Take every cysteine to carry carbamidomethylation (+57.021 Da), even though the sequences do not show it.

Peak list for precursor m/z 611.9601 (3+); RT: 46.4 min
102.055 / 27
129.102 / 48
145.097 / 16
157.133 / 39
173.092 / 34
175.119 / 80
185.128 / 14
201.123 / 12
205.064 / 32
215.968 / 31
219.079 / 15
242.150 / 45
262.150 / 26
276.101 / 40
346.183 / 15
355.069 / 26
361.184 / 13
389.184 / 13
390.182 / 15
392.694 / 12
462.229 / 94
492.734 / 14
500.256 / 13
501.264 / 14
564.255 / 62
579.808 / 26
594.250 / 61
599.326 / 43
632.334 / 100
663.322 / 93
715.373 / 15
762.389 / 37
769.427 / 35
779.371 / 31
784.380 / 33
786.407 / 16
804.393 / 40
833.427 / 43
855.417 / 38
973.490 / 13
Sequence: TAEKAPDAAEAM(ox)GITADR - firm, 99%
Elemental formula: C74H124N22O30S; Share of listed intensity explained: 43%; Cleavages seen: 10 of 17
Peak assignments: 632.334 -> y6 | 462.229 -> y4 | 175.119 -> y1 | 276.101 -> int AM(ox)G | 855.417 -> b9 | 173.092 -> b2 | 784.380 -> b8 | 779.371 -> y7 | 102.055 -> immonium E | 786.407 -> y8-CH4SO | 145.097 -> a2 | 715.373 -> y7-CH4SO | 492.734 -> b10^2 | 501.264 -> b5 | 361.184 -> y3 | 389.184 -> int AM(ox)GI | 392.694 -> b8^2

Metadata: Proteolysis: trypsin. Instrument used: Q Exactive HF.